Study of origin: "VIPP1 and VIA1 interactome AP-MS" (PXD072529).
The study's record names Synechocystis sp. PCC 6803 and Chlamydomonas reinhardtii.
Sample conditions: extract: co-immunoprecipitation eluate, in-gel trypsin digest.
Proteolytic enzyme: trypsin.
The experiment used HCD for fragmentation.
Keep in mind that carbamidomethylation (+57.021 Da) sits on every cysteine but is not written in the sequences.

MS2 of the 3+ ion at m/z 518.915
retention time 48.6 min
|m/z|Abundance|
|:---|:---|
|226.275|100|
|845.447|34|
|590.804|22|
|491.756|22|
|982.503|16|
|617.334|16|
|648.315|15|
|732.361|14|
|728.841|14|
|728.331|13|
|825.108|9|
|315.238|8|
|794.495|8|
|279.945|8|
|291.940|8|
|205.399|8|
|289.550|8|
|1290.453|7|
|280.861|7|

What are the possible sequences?
VCDPTHLDSQLNR
Reliability: 99%
Runners-up: -

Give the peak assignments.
{"491.76": "y8 2+", "590.80": "y10 2+", "617.33": "y5", "648.32": "y11 2+", "728.33": "y12 2+", "732.36": "y6", "845.45": "y7", "982.50": "y8"}

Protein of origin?
POPLD domain-containing protein (CHLRE_04g214690v5, A0A2K3DTS7, Chlamydomonas reinhardtii), residues 302 to 314.